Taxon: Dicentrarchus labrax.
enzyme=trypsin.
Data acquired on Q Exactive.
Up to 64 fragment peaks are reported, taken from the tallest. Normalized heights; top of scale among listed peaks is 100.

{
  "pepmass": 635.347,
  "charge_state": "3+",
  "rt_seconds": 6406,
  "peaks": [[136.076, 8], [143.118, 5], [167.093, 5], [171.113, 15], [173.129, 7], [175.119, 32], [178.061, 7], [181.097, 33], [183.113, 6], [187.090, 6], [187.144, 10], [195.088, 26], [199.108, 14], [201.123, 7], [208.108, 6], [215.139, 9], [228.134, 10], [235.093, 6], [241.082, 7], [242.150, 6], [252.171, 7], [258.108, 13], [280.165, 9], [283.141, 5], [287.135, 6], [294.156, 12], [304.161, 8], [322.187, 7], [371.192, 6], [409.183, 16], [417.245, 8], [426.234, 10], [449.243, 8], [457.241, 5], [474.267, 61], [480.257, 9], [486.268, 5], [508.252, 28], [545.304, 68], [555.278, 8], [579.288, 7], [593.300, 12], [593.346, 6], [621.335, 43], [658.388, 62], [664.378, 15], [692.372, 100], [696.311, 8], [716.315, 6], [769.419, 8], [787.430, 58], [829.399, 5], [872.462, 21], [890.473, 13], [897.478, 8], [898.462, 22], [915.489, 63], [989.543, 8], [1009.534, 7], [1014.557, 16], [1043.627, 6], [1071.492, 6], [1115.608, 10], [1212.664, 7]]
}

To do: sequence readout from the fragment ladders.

Neutral mass 1903.019 Da (precursor m/z 635.347, 3+).

y series (read from the C-terminus; start 19.018, water plus a proton):
y1 175.119: +156.101 = R
y2 304.161: +129.042 = E
y3 417.245: +113.084 = L/I
y4 474.267: +57.022 = G
y5 545.304: +71.037 = A
y6 658.388: +113.084 = L/I
y7 787.430: +129.042 = E
y8 915.489: +128.059 = Q
y9 1014.557: +99.068 = V
y10 1115.608: +101.051 = T
y11 1212.664: +97.056 = P
Remaining mass between the last y ion and MH+: 691.36 = a stretch of undetermined residues

Beginning at a proton (1.007), read the b ions from the N-terminus:
b2 195.088: +194.081 = tentatively G + H, order unknown
b3 294.156: +99.068 = V
b4 409.183: +115.027 = D
b5 508.252: +99.069 = V
b6 621.335: +113.083 = L/I
b7 692.372: +71.037 = A
b9 890.473: +198.101 = tentatively P + T, order unknown
b10 989.543: +99.070 = V

From these steps alone: <194.081>VDVLAPTVQELAGLER. L is written for L/I.

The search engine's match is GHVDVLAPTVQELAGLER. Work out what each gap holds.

194.081: GH, 194.080 by calculation
Total: 1903.016 Da calculated, 1903.019 Da from the precursor.

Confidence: secure
Assignments:
ion	m/z
internal-GL-CO	143.118
a2+	167.093
internal-GL	171.113
internal-TV-CO	173.129
y1+	175.119
internal-PT-H2O	181.097
internal-TV-H2O	183.113
b2+	195.088
internal-PT	199.108
internal-TV	201.123
internal-VQ	228.134
internal-LAG	242.150
internal-QE	258.108
y2-NH3+	287.135
b3+	294.156
y2+	304.161
internal-QEL	371.192
b4+	409.183
y3+	417.245
internal-PTVQ	426.234
y8-H2O++	449.243
y4-NH3+	457.241
y4+	474.267
a5+	480.257
b10-H2O++	486.268
b5+	508.252
y5+	545.304
internal-PTVQE	555.278
b6+	621.335
y6+	658.388
a7+	664.378
b7+	692.372
y7-H2O+	769.419
y7+	787.430
b9-H2O+	872.462
b9+	890.473
y8-H2O+	897.478
y8-NH3+	898.462
y8+	915.489
b10+	989.543
y9+	1014.557
y10+	1115.608
y11+	1212.664